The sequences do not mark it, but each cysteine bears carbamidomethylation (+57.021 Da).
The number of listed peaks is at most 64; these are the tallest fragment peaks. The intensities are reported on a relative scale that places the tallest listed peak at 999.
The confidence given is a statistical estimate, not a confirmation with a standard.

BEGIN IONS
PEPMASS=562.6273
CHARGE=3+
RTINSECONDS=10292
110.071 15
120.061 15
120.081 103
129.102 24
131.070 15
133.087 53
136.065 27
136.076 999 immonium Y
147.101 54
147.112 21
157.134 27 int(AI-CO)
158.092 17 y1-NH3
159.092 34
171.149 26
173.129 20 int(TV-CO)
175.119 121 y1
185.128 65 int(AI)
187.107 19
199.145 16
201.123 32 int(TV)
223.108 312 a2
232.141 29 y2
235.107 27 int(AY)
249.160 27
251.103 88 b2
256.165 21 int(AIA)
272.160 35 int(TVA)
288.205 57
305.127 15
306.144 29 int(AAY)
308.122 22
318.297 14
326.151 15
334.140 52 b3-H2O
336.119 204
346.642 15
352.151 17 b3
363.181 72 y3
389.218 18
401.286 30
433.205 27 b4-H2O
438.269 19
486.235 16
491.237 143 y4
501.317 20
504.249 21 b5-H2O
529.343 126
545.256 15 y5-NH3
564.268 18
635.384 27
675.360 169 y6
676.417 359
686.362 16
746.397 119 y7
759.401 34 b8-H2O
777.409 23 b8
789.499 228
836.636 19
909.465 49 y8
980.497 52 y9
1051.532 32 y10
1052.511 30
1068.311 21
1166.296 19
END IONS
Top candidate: SYTVAIAAYALAQMGR
Est. probability: 99%
Modified residues: none; Chemical formula: C75H120N20O22S; Calculated monoisotopic mass: 1684.8607 Da; Error: -0.4 ppm; Bond coverage: 11 of 15; Observed mass: 1684.860 Da

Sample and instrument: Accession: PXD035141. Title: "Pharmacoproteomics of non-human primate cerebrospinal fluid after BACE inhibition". The analysed material came from Macaca mulatta. Experimental condition: material: cerebrospinal fluid. Digestion protease: trypsin. Precursors were fragmented using HCD; instrument: Q Exactive.